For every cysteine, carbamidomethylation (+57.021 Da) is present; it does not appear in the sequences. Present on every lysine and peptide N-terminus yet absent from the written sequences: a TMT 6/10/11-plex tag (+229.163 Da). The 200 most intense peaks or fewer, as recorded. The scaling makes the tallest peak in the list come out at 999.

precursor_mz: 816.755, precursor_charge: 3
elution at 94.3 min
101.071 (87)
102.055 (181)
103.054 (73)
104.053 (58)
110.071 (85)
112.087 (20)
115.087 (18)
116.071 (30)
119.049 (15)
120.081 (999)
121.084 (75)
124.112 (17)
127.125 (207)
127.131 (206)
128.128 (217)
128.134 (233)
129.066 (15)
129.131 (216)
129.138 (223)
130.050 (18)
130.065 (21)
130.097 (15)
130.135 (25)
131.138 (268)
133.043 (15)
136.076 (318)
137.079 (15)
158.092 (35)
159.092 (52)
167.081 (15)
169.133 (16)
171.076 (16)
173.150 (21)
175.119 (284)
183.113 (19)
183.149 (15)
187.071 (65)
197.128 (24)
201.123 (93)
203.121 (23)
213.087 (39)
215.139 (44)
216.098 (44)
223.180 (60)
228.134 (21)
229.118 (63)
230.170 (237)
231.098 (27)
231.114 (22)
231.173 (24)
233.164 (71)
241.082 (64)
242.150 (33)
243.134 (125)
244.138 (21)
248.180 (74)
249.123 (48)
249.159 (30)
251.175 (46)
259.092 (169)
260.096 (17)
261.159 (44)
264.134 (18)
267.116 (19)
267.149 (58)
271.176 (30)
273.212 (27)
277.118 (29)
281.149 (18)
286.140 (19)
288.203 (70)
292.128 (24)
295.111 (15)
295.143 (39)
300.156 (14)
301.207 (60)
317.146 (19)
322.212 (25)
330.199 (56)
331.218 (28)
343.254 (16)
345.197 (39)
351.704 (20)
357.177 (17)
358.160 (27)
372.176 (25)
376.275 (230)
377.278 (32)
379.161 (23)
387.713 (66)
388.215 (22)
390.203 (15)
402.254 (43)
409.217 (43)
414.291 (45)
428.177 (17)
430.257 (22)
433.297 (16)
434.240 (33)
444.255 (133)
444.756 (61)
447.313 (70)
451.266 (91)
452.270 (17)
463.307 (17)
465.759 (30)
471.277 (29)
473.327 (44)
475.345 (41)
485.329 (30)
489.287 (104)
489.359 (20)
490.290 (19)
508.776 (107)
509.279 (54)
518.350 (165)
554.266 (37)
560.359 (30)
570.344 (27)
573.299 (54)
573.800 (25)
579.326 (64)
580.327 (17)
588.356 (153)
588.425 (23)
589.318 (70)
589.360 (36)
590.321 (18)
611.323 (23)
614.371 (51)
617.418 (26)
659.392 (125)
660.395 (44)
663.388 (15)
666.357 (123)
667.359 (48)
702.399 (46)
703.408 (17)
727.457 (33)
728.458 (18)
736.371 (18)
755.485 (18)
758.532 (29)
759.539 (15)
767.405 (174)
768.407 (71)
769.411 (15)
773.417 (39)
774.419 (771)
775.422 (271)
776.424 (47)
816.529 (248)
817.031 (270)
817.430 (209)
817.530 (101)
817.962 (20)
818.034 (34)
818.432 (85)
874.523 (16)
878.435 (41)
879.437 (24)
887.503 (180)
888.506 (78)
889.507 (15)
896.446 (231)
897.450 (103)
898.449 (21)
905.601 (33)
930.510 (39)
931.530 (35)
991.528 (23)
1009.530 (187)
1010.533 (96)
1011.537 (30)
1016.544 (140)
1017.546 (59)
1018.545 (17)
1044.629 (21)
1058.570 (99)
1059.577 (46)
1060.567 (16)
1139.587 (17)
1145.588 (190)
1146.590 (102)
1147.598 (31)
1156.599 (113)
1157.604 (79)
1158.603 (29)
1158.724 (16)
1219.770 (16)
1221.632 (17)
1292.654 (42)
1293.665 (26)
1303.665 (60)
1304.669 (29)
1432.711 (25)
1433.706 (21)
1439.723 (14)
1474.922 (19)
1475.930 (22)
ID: TASVADIEEFFLETSQYIR - 0.99
Mods: only the fixed ones
Molecular formula: C108[13C]4H171N24[15N]O36
Matched intensity: 69%
Bonds covered: 18 of 18
Source protein: Complement C4B (Chido/Rodgers blood group) (LOC100703919, I3J3V3)
Residues: 733-751
Species: Oreochromis niloticus
Order taken from the database: none
Explained peaks: 101.071 = immonium Q, 102.055 = immonium E, 112.087 = immonium R-NH3, 120.081 = immonium F, 121.084 = immonium F M+1, 127.125 = tag reporter, 127.131 = tag reporter, 128.128 = tag reporter, 128.134 = tag reporter, 129.131 = tag reporter, 129.138 = tag reporter, 130.135 = tag reporter, 131.138 = tag reporter, 136.076 = immonium Y, 137.079 = immonium Y M+1, 158.092 = y1-NH3, 175.119 = y1, 187.071 = internal AD, 201.123 = internal DI-CO, 213.087 = internal ET-H2O, 215.139 = internal IE-CO, 216.098 = internal SQ, 229.118 = internal DI, 230.170 = whole tag, 231.098 = internal ET, 231.173 = whole tag M+1, 233.164 = internal FL-CO, 241.082 = internal EE-H2O, 243.134 = internal IE, 244.138 = internal IE M+1, 249.123 = internal EF-CO, 259.092 = internal EE, 260.096 = internal EE M+1, 261.159 = internal FL, 264.134 = internal QY-CO, 267.149 = internal FF-CO, 271.176 = y2-NH3, 277.118 = internal EF, 286.140 = internal VAD, 288.203 = y2, 292.128 = internal QY, 295.143 = internal FF, 300.156 = internal ADI, 317.146 = internal TSQ, 331.218 = b1, 358.160 = internal DIE, 372.176 = internal IEE, 379.161 = internal SQY, 390.203 = internal FLE, 402.254 = b2, 434.240 = y3-NH3, 451.266 = y3, 452.270 = y3 M+1, 471.277 = b3-H2O, 489.287 = b3, 490.290 = b3 M+1, 560.359 = a4, 570.344 = b4-H2O, 579.326 = y4, 580.327 = y4 M+1, 588.356 = b4, 589.360 = b4 M+1, 659.392 = b5, 660.395 = b5 M+1, 666.357 = y5, 667.359 = y5 M+1, 767.405 = y6, 768.407 = y6 M+1, 769.411 = y6 M+2, 774.419 = b6, 775.422 = b6 M+1, 776.424 = b6 M+2, 878.435 = y7-H2O, 879.437 = y7-H2O M+1, 887.503 = b7, 888.506 = b7 M+1, 889.507 = b7 M+2, 896.446 = y7, 897.450 = y7 M+1, 898.449 = y7 M+2, 991.528 = y8-H2O, 1009.530 = y8, 1010.533 = y8 M+1, 1011.537 = y8 M+2, 1016.544 = b8, 1017.546 = b8 M+1, 1018.545 = b8 M+2, 1145.588 = b9, 1146.590 = b9 M+1, 1147.598 = b9 M+2, 1156.599 = y9, 1157.604 = y9 M+1, 1158.603 = y9 M+2, 1292.654 = b10, 1293.665 = b10 M+1, 1303.665 = y10, 1304.669 = y10 M+1, 1432.711 = y11, 1433.706 = y11 M+1, 1439.723 = b11

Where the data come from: This sample is of Oreochromis niloticus niloticus origin. Nile tilapia were infected with a virulent Streptococcus agalactiae strain (HN016) or its attenuated passage-derived strain (YM001), alongside uninfected controls, to study how the pathogen causes acute meningitis. Host tissues were analysed by TMT-labelled quantitative proteomics with high-pH peptide fractionation. The digestion used trypsin. The spectra come from Q Exactive, and fragmentation was by HCD.